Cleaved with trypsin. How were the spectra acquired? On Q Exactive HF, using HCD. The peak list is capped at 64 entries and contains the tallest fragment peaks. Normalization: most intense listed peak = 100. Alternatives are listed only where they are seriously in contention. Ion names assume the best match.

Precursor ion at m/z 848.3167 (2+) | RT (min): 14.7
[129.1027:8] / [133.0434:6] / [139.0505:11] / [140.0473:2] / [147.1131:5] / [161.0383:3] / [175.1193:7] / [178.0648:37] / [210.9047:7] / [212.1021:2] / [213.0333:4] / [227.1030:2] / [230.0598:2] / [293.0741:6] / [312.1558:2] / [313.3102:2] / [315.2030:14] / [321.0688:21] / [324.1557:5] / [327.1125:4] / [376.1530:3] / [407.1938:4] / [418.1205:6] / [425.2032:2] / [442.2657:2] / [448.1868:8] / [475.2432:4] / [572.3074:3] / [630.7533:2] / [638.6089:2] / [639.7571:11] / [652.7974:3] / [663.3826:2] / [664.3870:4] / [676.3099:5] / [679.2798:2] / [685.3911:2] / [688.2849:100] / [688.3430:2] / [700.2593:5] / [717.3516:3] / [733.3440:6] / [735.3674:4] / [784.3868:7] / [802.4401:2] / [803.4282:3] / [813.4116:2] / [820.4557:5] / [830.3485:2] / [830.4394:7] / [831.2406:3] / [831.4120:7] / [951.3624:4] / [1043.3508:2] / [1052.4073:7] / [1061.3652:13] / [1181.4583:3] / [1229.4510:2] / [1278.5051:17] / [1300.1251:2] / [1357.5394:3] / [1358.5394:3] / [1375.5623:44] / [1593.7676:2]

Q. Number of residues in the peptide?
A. It has 14 residues.

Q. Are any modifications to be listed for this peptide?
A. Yes. To report: carbamidomethylation on C1, carbamidomethylation on C2, carbamidomethylation on C7 and carbamidomethylation on C9.

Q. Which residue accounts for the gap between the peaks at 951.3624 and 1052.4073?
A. The two peaks differ by 101.0449; this matches threonine (T), residue mass 101.0477.

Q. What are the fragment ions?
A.
y(1) +K	147.1131
y(3) +PA	315.2030
y(6) +C(+57.02)SN	676.3099
y(8) +C(+57.02)D	951.3624
y(9) +T	1052.4073
y(10) +E	1181.4583
y(11) +P	1278.5051
y(11)²⁺	639.7571
y(12) +P	1375.5623
y(12)²⁺	688.2849
b(2) +C(+57.02)C(+57.02)	321.0688
b(3) +P	418.1205
y(1)-H2O	129.1027
y(11)-H2O²⁺	630.7533
y(12)-H2O	1357.5394
y(12)-NH3	1358.5394
y(12)-H2O²⁺	679.2798
a(1)	133.0434
a(2)	293.0741
NP internal	212.1021
PE internal	227.1030
PPE internal	324.1557
PPET internal	425.2032
PPETC(+57.02)D internal	700.2593

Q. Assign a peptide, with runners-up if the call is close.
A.
1. C(+57.02)C(+57.02)PPETC(+57.02)DC(+57.02)SNPAK	99%

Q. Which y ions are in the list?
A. y1, y3, y6, y8, y9, y10, y11 and y12.

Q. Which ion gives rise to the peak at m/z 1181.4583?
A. At m/z 1181.4583: y(10), corresponding to the last 10 residues (ETCDCSNPAK), charge 1+.